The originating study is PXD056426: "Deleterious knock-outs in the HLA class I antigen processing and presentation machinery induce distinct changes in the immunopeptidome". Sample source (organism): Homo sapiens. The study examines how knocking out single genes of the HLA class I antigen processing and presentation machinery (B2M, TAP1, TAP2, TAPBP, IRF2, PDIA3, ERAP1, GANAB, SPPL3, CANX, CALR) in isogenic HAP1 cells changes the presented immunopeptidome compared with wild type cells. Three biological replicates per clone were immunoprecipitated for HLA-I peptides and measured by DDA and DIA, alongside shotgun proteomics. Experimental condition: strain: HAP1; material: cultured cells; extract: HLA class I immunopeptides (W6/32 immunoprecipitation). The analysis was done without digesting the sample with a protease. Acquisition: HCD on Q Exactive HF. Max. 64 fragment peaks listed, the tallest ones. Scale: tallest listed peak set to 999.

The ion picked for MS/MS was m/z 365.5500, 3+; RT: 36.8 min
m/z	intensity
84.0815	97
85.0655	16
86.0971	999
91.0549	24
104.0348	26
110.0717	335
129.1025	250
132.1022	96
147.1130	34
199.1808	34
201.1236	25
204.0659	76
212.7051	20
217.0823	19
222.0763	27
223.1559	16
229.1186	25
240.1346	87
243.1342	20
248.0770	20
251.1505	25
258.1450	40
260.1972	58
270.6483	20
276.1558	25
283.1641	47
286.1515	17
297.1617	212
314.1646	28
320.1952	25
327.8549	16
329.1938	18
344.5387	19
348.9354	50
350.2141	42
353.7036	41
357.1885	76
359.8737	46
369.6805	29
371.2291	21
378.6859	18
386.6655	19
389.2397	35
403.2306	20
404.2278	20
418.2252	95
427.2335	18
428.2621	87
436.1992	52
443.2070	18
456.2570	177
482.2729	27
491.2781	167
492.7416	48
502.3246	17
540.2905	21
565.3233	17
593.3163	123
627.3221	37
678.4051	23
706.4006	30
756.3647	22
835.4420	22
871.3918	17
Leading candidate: REAVHIEKI 0.99
Modifications: none | Molecular formula: C48H83N15O14 | Monoisotopic mass: 1093.6244 Da | Matched intensity: 68% | Bond coverage: 7 of 8 | Neutral mass: 1093.628 Da | Residues whose order the peaks leave open: R1-E2
Fragment assignments:
84.0815 Imm-K-NH3
86.0971 Imm-L/I
110.0717 Imm-H
132.1022 y1
223.1559 int. HI-CO
240.1346 int. EK-H2O
243.1342 int. IE
251.1505 int. HI
258.1450 int. EK
260.1972 y2
286.1515 b2
297.1617 b5++
320.1952 y5++
329.1938 a3
353.7036 b6++
357.1885 b3
359.8737 prec-NH3+++
371.2291 y3-H2O
389.2397 y3
418.2252 b7++
428.2621 a4
456.2570 b4
482.2729 b8++
502.3246 y4
565.3233 a5
593.3163 b5
678.4051 a6
706.4006 b6
835.4420 b7
Probable co-eluting peptide: ILDESHERV [z=3] - y3 403.2306, y4 540.2905, y5 627.3221, y6 756.3647, y7 871.3918